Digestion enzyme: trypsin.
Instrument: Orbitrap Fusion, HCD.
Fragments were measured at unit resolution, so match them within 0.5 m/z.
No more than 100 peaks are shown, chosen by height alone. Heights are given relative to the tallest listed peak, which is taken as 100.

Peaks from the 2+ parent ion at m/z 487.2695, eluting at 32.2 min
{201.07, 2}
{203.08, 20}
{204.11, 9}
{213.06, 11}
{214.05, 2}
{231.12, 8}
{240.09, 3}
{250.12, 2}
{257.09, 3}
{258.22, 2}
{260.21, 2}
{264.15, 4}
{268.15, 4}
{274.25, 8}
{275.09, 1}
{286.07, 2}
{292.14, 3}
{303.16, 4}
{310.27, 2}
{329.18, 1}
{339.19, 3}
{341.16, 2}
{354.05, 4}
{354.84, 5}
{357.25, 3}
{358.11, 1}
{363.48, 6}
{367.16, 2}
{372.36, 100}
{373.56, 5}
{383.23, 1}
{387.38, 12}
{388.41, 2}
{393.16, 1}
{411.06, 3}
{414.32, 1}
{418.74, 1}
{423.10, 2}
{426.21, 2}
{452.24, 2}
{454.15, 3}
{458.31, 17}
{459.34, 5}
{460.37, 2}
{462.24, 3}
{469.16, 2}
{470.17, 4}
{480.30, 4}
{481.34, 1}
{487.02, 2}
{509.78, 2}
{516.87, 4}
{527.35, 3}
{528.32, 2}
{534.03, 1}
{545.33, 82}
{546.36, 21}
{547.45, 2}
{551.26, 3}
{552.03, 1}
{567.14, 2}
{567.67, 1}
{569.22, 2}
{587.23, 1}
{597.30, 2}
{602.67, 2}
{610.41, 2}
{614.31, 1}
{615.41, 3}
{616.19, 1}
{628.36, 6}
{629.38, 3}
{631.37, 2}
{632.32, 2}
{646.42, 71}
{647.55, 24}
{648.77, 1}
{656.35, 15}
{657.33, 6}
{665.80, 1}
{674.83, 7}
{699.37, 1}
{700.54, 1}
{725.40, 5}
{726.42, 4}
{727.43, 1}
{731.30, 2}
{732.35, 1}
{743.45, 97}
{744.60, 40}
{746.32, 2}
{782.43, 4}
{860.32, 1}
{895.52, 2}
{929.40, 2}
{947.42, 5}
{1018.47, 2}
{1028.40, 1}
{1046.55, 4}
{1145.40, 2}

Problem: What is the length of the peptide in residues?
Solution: Number of residues: 9.

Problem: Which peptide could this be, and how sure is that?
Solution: ETPTSAIVR
Probability: 0.99

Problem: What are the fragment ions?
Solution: 203.08 a2, 213.06 b2-H2O, 231.12 b2, 257.09 y2-NH3, 274.25 y2, 372.36 y7²⁺, 387.38 y3, 388.41 y3+i, 458.31 y4, 459.34 y4+i, 527.35 y5-H2O, 545.33 y5, 546.36 y5+i, 628.36 y6-H2O, 646.42 y6, 647.55 y6+i, 725.40 y7-H2O, 743.45 y7, 744.60 y7+i

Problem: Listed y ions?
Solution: y2, y3, y4, y5, y6 and y7.

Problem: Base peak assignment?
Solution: The m/z 372.36 peak is y7²⁺, meaning the last 7 residues (PTSAIVR), charge 2+.